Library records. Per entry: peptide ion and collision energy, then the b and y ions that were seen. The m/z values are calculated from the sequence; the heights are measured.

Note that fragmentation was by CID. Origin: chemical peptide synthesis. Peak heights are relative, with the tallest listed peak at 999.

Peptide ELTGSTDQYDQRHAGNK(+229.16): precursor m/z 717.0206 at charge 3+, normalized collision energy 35
344.1816 / 18 b3 | 376.2757 / 107 y1
378.2217 / 36 y5++ | 456.2723 / 161 y6++
488.2351 / 71 b5 | 490.3187 / 71 y2
520.3016 / 999 y7++ | 547.3401 / 410 y3
577.8150 / 428 y8++ | 589.2828 / 18 b6
618.3773 / 392 y4 | 659.3467 / 500 y9++
697.8127 / 89 b12++ | 704.3098 / 89 b7
723.3760 / 339 y10++ | 755.4362 / 71 y5
766.3422 / 178 b13++ | 780.8895 / 517 y11++
801.8608 / 232 b14++ | 830.3715 / 89 b15++
831.4133 / 571 y12++ | 832.3683 / 178 b8
874.9293 / 375 y13++ | 887.3930 / 89 b16++
903.4401 / 767 y14++ | 953.9639 / 892 y15++
1039.5958 / 36 y7 | 1110.4586 / 71 b10

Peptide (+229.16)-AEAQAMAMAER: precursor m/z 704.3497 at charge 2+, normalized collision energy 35
289.1418 / 20 y5++ | 301.2073 / 250 b1
304.1616 / 20 y2 | 354.6620 / 10 y6++
375.1987 / 70 y3 | 430.2499 / 699 b2
454.2099 / 20 y8++ | 489.7284 / 30 y9++
501.2870 / 330 b3 | 506.2391 / 100 y4
577.2762 / 190 y5 | 629.3456 / 889 b4
708.3168 / 10 y6 | 779.3539 / 420 y7
831.4232 / 519 b6 | 902.4603 / 819 b7
907.4124 / 380 y8 | 978.4495 / 999 y9
1033.5009 / 480 b8 | 1104.5380 / 340 b9
1107.4922 / 500 y10 | 1233.5806 / 599 b10

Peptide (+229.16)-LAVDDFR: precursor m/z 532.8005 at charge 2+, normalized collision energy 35
175.1190 / 30 y1 | 322.1874 / 999 y2
343.2543 / 20 b1 | 414.2914 / 20 b2
437.2143 / 80 y3 | 513.3598 / 20 b3
628.3867 / 140 b4 | 722.3468 / 20 y6
743.4137 / 949 b5 | 890.4821 / 20 b6

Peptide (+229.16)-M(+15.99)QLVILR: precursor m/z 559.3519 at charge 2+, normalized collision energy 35
175.1190 / 569 y1 | 288.2030 / 130 y2
377.2056 / 230 b1 | 401.2871 / 190 y3
500.3555 / 150 y4 | 505.2642 / 190 b2
613.4396 / 170 y5 | 618.3483 / 230 b3
717.4167 / 779 b4 | 741.4981 / 529 y6
830.5007 / 999 b5 | 943.5848 / 989 b6

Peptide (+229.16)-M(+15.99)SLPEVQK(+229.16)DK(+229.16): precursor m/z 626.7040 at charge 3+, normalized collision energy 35
376.2757 / 679 y1 | 377.2056 / 180 b1
424.7839 / 40 y3++ | 464.2376 / 50 b2
488.8132 / 120 y4++ | 491.3027 / 110 y2
538.3474 / 779 y5++ | 577.3217 / 210 b3
602.8687 / 20 y6++ | 651.3951 / 589 y7++
694.4046 / 90 b8++ | 707.9371 / 230 y8++
751.4531 / 999 y9++ | 803.4171 / 180 b5
848.5605 / 40 y3 | 902.4855 / 20 b6
976.6191 / 20 y4 | 1030.5441 / 20 b7
1075.6876 / 10 y5 | 1301.7830 / 10 y7